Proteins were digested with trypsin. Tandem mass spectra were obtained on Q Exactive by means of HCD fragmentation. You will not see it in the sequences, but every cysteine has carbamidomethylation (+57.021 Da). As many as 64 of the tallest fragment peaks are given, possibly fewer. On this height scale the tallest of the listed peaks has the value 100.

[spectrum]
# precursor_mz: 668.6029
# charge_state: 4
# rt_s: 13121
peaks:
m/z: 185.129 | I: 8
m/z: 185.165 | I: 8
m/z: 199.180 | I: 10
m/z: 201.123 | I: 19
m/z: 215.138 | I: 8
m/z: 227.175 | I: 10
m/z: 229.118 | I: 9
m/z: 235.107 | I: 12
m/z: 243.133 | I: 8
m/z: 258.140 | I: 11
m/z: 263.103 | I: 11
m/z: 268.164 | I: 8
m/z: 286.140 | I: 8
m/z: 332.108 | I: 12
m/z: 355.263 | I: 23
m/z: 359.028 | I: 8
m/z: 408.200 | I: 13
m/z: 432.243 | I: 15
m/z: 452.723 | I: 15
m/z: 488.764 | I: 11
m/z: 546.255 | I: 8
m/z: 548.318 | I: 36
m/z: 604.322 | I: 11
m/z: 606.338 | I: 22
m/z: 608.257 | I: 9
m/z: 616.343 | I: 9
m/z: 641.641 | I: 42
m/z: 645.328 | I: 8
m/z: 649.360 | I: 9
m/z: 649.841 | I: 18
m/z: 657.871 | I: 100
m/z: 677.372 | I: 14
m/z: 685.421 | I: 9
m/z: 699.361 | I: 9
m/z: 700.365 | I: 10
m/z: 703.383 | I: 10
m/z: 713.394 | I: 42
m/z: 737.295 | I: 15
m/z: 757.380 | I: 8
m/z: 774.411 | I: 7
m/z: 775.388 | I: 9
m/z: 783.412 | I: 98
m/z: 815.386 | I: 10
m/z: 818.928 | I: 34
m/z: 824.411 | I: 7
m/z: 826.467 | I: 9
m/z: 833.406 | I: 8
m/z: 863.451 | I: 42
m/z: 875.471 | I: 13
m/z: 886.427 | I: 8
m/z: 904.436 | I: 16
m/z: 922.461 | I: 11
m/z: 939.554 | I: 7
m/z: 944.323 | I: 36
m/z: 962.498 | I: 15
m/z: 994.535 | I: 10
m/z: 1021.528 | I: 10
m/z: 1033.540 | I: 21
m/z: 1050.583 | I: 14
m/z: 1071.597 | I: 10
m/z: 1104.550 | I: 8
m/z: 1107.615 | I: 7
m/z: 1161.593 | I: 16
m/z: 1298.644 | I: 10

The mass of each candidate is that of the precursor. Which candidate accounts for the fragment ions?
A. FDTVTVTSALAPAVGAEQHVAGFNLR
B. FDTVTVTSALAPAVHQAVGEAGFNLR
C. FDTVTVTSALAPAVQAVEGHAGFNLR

Option B. In terms of matched b and y ions, the counts are 12 for A, 15 for B and 12 for C.

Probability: 99%
Ions assigned: 606.338 (y5) | 677.372 (y6) | 863.451 (y8) | 962.498 (y9) | 1033.540 (y10) | 1161.593 (y11) | 1298.644 (y12) | 649.841 (y12²⁺) | 699.361 (y13²⁺) | 783.412 (y15²⁺) | 818.928 (y16²⁺) | 875.471 (y17²⁺) | 703.383 (y21³⁺) | 263.103 (b2) | 922.461 (b9) | 774.411 (y15-H2O²⁺) | 546.255 (b5-H2O) | 645.328 (b6-H2O) | 833.406 (b8-H2O) | 904.436 (b9-H2O) | 235.107 (a2) | 268.164 (int(PAV)) | 286.140 (int(VGE)) | 604.322 (int(PAVHQA))